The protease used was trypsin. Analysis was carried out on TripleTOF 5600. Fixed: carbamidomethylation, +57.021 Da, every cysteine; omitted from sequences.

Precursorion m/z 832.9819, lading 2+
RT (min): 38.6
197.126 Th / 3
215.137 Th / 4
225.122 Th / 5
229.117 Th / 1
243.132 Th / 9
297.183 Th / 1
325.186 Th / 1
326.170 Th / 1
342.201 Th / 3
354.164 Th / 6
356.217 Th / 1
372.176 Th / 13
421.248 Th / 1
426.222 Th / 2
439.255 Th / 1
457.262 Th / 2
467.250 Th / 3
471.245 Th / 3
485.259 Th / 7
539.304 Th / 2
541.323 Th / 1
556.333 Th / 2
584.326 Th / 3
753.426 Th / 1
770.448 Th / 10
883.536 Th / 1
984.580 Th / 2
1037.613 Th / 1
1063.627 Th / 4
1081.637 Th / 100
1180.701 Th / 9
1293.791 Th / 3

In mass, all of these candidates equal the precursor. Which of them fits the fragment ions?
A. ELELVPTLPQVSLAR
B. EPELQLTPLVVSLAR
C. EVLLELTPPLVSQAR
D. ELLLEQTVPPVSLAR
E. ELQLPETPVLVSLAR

It's A: ELELVPTLPQVSLAR.

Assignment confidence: 99%
Peak annotations:
mz,ion
770.448,y7
883.536,y8
984.580,y9
1081.637,y10
541.323,y10++
1180.701,y11
1293.791,y12
243.132,b2
372.176,b3
485.259,b4
584.326,b5
753.426,y7-NH3
1063.627,y10-H2O
225.122,b2-H2O
354.164,b3-H2O
467.250,b4-H2O
215.137,a2
457.262,a4
556.333,a5
197.126,internal VP
325.186,internal PQV
342.201,internal ELV
356.217,internal LEL
439.255,internal ELVP